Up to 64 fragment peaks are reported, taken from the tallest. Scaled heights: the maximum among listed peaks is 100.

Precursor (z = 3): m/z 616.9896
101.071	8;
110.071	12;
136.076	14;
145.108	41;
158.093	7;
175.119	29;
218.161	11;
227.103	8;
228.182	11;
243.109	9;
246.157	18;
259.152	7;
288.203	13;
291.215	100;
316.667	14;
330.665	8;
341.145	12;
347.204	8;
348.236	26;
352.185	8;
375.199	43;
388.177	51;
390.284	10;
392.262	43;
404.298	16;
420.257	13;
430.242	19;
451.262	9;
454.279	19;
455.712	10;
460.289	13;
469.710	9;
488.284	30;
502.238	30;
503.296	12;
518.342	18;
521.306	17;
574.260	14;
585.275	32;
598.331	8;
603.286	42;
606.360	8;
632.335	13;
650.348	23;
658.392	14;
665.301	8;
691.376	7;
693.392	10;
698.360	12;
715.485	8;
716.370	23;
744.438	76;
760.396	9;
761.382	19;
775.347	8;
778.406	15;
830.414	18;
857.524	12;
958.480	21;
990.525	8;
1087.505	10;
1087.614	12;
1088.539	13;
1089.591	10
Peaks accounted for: {"y(1)": 291.215, "y(2)": 392.262, "y(3)": 521.306, "y(4)": 650.348, "y(5)": 778.406, "b(1)": 259.152, "b(3)": 502.238, "b(4)": 603.286, "b(5)": 716.370, "b(6)": 830.414, "b(7)": 958.480, "y(3)-H2O": 503.296, "y(4)-H2O": 632.335, "y(5)-H2O": 760.396, "y(5)-NH3": 761.382, "b(4)-H2O": 585.275, "b(5)-H2O": 698.360, "Imm-Q": 101.071, "cleaved tag": 145.108}
Sequence: (itraq4)-NQDTINQLQEETK(itraq4)
ID confidence: confident
Not ruled out: none
Mods: an iTRAQ 4-plex tag on the N-terminus and an iTRAQ 4-plex tag on K13
Chemical formula: C71[13C]6H129N21[15N]2O29
Calculated monoisotopic mass: 1847.9469 Da
Precursor mass error: +0.1 ppm
Intensity explained: 41%
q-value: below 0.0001
Protein: Outer dynein arm-docking complex subunit 3 (ODAD3, Q8BSN3)
Residues: 94-106

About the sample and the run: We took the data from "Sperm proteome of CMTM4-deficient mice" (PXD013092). Sampled organism(s): Mus musculus. Sample details: material: sperm; itraq mix: Cmtm4 knockout and wild type. Cleaved with trypsin. Instrument used: Q Exactive.